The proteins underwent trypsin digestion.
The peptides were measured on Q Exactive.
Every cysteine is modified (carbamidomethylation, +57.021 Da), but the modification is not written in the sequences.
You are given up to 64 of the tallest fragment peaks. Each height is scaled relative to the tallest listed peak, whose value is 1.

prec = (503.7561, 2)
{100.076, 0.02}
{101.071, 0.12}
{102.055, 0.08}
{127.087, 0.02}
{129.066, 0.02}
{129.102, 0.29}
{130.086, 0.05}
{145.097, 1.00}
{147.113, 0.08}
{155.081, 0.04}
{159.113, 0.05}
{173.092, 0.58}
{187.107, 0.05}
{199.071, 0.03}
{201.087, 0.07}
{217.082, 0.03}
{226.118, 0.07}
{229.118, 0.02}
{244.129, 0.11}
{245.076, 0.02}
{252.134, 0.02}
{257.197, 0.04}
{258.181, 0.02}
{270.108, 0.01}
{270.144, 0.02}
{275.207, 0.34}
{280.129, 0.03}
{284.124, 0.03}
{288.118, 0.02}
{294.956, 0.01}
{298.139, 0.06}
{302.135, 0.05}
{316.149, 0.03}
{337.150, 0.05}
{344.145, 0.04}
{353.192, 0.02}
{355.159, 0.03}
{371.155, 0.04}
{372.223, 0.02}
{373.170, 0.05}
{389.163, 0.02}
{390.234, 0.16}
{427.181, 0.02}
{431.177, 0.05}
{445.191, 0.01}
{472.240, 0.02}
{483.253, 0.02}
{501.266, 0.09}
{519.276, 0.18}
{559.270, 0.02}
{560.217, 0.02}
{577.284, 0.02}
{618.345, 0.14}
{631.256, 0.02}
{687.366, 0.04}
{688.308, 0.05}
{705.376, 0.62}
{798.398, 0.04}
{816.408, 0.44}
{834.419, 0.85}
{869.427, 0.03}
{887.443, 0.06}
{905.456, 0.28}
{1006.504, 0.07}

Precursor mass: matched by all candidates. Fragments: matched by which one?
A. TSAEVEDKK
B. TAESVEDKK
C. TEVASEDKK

Select B (TAESVEDKK).

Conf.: 0.99
Ion assignments: 145.097 -> a2, 834.419 -> y7, 705.376 -> y6, 173.092 -> b2, 816.408 -> y7-H2O, 275.207 -> y2, 129.102 -> y1-H2O, 905.456 -> y8, 519.276 -> y4, 390.234 -> y3, 618.345 -> y5, 244.129 -> internal-DK, 501.266 -> y4-H2O, 147.113 -> y1, 102.055 -> E immonium, 1006.504 -> precursor, 201.087 -> internal-AE, 298.139 -> internal-ESV-H2O, 887.443 -> y8-H2O, 302.135 -> b3, 187.107 -> internal-SV, 159.113 -> internal-SV-CO, 373.170 -> internal-EDK, 130.086 -> y1-NH3, 431.177 -> internal-SVED, 344.145 -> internal-VED, 257.197 -> y2-H2O, 155.081 -> b2-H2O, 371.155 -> b4-H2O, 687.366 -> y6-H2O, 355.159 -> internal-EDK-H2O, 199.071 -> internal-ES-H2O, 316.149 -> internal-ESV, 284.124 -> b3-H2O, 217.082 -> internal-ES, 229.118 -> internal-VE, 389.163 -> b4, 372.223 -> y3-H2O, 288.118 -> internal-AES, 353.192 -> y6(2+), 258.181 -> y2-NH3, 245.076 -> internal-ED, 472.240 -> internal-VEDK, 270.108 -> internal-AES-H2O, 445.191 -> internal-ESVE